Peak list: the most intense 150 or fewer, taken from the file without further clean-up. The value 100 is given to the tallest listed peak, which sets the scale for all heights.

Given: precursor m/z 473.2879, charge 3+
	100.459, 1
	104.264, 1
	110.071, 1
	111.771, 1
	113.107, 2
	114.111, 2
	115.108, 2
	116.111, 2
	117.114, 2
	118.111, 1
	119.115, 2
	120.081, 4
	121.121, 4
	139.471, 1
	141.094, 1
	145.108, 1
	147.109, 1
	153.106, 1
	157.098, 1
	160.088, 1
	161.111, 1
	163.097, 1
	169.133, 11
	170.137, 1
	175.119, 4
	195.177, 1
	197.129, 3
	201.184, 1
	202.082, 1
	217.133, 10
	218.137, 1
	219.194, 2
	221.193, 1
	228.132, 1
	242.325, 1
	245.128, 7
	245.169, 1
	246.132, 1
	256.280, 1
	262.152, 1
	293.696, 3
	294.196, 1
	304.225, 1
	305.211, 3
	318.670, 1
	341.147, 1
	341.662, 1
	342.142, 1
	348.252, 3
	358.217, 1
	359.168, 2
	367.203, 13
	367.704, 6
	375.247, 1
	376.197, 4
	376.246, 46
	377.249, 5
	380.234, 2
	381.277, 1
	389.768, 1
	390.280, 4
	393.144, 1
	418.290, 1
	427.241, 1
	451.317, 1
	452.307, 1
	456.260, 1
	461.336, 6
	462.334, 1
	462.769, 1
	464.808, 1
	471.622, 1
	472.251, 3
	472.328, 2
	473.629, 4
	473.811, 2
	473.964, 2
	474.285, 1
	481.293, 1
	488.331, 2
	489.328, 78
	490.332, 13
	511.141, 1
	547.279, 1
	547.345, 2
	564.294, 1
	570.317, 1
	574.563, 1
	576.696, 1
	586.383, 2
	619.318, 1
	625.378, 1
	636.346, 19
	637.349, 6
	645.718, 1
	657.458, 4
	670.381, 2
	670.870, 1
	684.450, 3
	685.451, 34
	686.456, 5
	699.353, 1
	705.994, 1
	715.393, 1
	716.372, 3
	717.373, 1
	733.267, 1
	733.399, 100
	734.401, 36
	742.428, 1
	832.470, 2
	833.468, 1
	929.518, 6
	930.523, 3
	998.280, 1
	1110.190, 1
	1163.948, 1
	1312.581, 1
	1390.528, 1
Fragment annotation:
175.119 → y1 +R
262.152 → y2 +S
376.197 → y3 +N
636.346 → y5 +FL
733.399 → y6 +P
367.203 → y6 2+
832.470 → y7 +V
929.518 → y8 +P
376.246 → b1 +[+304.2054]-A
489.328 → b2 +I
586.383 → b3 +P
685.451 → b4 +V
245.128 → y2-NH3
359.168 → y3-NH3
619.318 → y5-NH3
715.393 → y6-H2O
716.372 → y6-NH3
456.260 → y8-H2O 2+
348.252 → a1
461.336 → a2
657.458 → a4
169.133 → int PV-CO
197.129 → int PV
202.082 → int NS
228.132 → int LN
305.211 → whole tag
113.107 → reporter
114.111 → reporter
115.108 → reporter
116.111 → reporter
117.114 → reporter
118.111 → reporter
119.115 → reporter
121.121 → reporter
170.137 → int PV-CO 13C
246.132 → y2-NH3 13C
367.704 → y6 2+ 13C
377.249 → b1 13C
490.332 → b2 13C
637.349 → y5 13C
686.456 → b4 13C
717.373 → y6-NH3 13C
734.401 → y6 13C
833.468 → y7 13C
930.523 → y8 13C
Interpretation: [+304.2054]-AIPVPFLNSR
Confidence: 0.99
Molecular formula: C59[13C]7H108N17[15N]O16 | Mass error: +1.6 ppm | Bond coverage: 8 of 9 | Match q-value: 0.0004 | Protein: Nitrate reductase (Q5EZ46) | Protein positions: 46-55 | Organism: Phaeodactylum tricornutum | Measured neutral mass: 1416.842 Da | Residues whose order the peaks leave open: F6-L7

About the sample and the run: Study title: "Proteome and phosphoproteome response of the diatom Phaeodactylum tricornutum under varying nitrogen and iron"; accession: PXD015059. The origin of the sample is Phaeodactylum tricornutum. Conditions of this sample: material: cells. Digestion enzyme: trypsin. Analysis was carried out on LTQ Orbitrap Velos.